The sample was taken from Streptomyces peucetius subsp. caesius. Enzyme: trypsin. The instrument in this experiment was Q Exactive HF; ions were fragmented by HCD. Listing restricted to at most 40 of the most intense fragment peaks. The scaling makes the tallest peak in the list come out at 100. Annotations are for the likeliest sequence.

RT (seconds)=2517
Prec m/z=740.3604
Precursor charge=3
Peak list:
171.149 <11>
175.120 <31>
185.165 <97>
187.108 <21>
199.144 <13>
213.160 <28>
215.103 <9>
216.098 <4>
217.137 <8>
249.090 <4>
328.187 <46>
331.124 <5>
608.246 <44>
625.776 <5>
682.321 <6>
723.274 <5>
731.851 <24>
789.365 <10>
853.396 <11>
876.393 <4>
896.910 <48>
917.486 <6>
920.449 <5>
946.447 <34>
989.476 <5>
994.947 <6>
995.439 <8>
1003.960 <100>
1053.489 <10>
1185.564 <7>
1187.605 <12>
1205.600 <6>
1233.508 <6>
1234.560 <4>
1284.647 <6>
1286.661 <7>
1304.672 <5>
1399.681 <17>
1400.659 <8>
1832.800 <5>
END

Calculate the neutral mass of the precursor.
2218.059 Da, obtained as 3 × (m/z − 1.00728).

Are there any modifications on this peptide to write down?
Yes, namely carbamidomethylation on C15.

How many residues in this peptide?
19 residues.

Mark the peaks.
175.120 (y1 +R), 608.246 (y5), 723.274 (y6 +D), 625.776 (y10++), 682.321 (y11++ +I), 731.851 (y12++ +V), 789.365 (y13++ +D), 853.396 (y14++ +Q), 896.910 (y15++ +S), 946.447 (y16++ +V), 1003.960 (y17++ +D), 1053.489 (y18++ +V), 213.160 (b2 +LV), 328.187 (b3 +D), 216.098 (y4-NH3++), 1233.508 (y10-NH3), 994.947 (y17-H2O++), 995.439 (y17-NH3++), 185.165 (a2), 187.108 (int VS), 215.103 (int VD), 331.124 (int SQD)

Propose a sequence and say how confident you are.
* LVDVSQDVIIREEDC(+57.02)GTDR [very high]